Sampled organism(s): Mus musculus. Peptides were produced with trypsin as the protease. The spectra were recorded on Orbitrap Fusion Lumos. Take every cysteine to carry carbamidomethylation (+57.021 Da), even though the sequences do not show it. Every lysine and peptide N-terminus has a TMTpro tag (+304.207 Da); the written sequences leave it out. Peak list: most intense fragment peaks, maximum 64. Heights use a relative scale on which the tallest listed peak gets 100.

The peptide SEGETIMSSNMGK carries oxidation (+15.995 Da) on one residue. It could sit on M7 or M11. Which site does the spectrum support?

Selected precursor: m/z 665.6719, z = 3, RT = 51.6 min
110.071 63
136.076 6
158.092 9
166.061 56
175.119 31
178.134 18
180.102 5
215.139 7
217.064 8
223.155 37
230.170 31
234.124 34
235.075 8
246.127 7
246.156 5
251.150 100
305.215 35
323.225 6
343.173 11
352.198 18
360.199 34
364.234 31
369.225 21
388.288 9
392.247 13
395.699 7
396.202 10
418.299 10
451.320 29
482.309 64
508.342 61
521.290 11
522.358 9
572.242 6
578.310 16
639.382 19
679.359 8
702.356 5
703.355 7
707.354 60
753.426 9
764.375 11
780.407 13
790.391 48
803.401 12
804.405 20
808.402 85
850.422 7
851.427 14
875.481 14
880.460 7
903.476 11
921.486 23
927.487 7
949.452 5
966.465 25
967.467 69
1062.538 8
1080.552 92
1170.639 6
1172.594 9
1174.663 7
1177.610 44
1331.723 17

The residue carrying it is M7: SEGETIM[+15.9949]SSNMGK. The ions y3 at 639.382, y4 at 753.426 and y6 at 927.487 fit M7 and not M11.

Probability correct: 99%
Explained peaks: 808.402 b5 | 508.342 y2 | 707.354 b4 | 790.391 b5-H2O | 305.215 cleaved tag | 451.320 y1 | 921.486 b6 | 639.382 y3 | 578.310 b3 | 780.407 a5 | 392.247 b1 | 903.476 b6-H2O | 521.290 b2 | 753.426 y4 | 679.359 a4 | 927.487 y6